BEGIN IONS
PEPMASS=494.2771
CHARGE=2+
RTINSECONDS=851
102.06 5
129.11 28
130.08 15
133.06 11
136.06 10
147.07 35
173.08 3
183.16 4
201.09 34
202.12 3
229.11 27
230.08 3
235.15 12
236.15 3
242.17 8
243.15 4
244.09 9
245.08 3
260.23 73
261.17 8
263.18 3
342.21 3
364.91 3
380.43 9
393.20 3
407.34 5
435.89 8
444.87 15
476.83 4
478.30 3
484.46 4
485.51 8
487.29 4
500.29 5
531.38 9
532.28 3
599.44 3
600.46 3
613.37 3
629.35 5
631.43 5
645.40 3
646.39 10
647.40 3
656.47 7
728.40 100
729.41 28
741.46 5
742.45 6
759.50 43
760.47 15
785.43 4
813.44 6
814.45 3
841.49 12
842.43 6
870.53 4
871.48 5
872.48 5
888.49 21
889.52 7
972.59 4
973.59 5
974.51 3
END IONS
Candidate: VELDRDIK (99%)
Molecular formula: C42H74N12O15; Calculated mass: 986.5397 Da; Mass error: -0.0 ppm; Matched intensity: 75%; Cleavages seen: 7 of 7; Neutral mass: 986.540 Da
Fragment ions:
y1-H2O 129.11
y1 147.07
a2 201.09
b2 229.11
y2-H2O 242.17
y2 260.23
b3 342.21
y6++ 380.43
y7++ 444.87
precursor-H2O++ 485.51
y4 531.38
y4 13C 532.28
b5 613.37
y5-NH3 629.35
y5 646.39
y5 13C 647.40
b6 728.40
b6 13C 729.41
y6-H2O 741.46
y6-NH3 742.45
y6 759.50
y6 13C 760.47
a7 813.44
b7 841.49
b7 13C 842.43
y7-H2O 870.53
y7-NH3 871.48
y7 888.49
y7 13C 889.52

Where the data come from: Sample conditions: organism: Ruminiclostridium cellulolyticum + Desulfovibrio vulgaris + Methanospirillum hungatei + Methanosaeta concilii; strain: H10 + Hildenborough + JF-1 + GP6; material: cells (quad-culture cell pellet); medium: modified VM medium with 10 g/L cellulose. Enzyme: trypsin. Acquired on LTQ Orbitrap Elite with HCD. MS2 resolution: low (0.5 m/z tolerance).